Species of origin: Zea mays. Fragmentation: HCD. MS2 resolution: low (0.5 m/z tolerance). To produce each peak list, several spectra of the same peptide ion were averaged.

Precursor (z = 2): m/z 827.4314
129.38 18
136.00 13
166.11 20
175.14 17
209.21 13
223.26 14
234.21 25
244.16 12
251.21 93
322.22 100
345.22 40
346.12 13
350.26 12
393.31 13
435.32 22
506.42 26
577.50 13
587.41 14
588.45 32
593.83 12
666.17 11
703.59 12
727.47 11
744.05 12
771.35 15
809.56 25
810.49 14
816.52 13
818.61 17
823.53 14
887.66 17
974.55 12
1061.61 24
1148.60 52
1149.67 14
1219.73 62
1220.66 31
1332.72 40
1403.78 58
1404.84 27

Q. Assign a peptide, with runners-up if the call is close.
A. LHALASSSALDQDGIR
Chance of being right: 99%
Not ruled out: none

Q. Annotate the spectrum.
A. 175.14 [y1+], 345.22 [y3+], 588.45 [y5+], 703.59 [y6+], 816.52 [y7+], 887.66 [y8+], 974.55 [y9+], 1061.61 [y10+], 1148.60 [y11+], 1219.73 [y12+], 1332.72 [y13+], 1403.78 [y14+], 251.21 [b2+], 322.22 [b3+], 435.32 [b4+], 506.42 [b5+], 234.21 [b2-NH3+], 223.26 [a2+], 818.61 [precursor-H2O++], 1149.67 [y11+ iso1], 1220.66 [y12+ iso1], 1404.84 [y14+ iso1]

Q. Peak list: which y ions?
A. y1, y3, y5, y6, y7, y8, y9, y10, y11, y12, y13 and y14.

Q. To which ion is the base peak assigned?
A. The peak at m/z 322.22 is the ion b3+, which here means the first 3 residues (LHA), charge 1+.

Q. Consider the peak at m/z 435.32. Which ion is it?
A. It is b4+ at m/z 435.32: the first 4 residues (LHAL), charge 1+.